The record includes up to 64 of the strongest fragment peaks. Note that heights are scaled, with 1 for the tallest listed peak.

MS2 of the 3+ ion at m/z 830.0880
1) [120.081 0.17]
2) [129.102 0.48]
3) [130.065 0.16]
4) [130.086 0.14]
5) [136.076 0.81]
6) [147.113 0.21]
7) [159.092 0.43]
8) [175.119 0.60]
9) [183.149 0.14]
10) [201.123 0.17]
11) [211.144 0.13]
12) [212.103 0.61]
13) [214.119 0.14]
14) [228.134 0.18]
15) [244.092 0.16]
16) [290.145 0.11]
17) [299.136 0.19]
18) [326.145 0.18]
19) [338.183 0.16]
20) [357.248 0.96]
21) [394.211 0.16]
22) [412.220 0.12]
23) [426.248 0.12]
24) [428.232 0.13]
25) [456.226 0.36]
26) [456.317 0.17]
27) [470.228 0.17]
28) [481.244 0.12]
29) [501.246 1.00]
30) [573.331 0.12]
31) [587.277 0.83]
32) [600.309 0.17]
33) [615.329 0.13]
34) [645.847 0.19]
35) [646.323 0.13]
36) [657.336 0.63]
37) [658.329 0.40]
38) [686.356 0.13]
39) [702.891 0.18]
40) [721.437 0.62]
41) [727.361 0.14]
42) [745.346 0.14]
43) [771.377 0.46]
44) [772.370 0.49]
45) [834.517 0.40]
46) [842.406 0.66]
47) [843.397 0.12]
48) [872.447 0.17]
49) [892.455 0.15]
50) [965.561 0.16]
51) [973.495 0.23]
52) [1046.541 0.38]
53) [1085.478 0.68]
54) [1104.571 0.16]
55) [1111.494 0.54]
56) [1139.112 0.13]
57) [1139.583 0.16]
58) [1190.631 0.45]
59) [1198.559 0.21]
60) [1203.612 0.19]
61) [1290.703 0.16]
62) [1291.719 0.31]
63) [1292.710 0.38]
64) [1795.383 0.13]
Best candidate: PNSLSN(deam)LDQDLPNNMIHQVPIK (confidence 0.90); else PNSLSNLDQ(deam)DLPNNMIHQVPIK (confidence 0.10)
PTMs: deamidation on N6
Elemental formula: C107H174N30O36S
Calculated mass: 2487.2428 Da
Bonds covered: 12 of 21
Species: Homo sapiens
Observed mass: 2487.242 Da
Order taken from the database: P1-N2, S5-L7, D8-D10, P12-N14, H17-Q18, P20-I21
Explained peaks (best match): 357.248 = y3 | 1085.478 = b10 | 721.437 = y6 | 212.103 = b2 | 129.102 = y1-H2O | 834.517 = y7 | 147.113 = y1 | 1198.559 = b11 | 645.847 = y11²⁺ | 299.136 = b3 | 326.145 = internal PNN | 872.447 = y15-H2O²⁺ | 456.317 = y4 | 394.211 = b4-H2O | 1290.703 = y11 | 965.561 = y8 | 130.086 = y1-NH3 | 727.361 = b7 | 412.220 = b4 | 481.244 = b5-H2O

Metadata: Source organism: Homo sapiens. Fragmentation was done with HCD.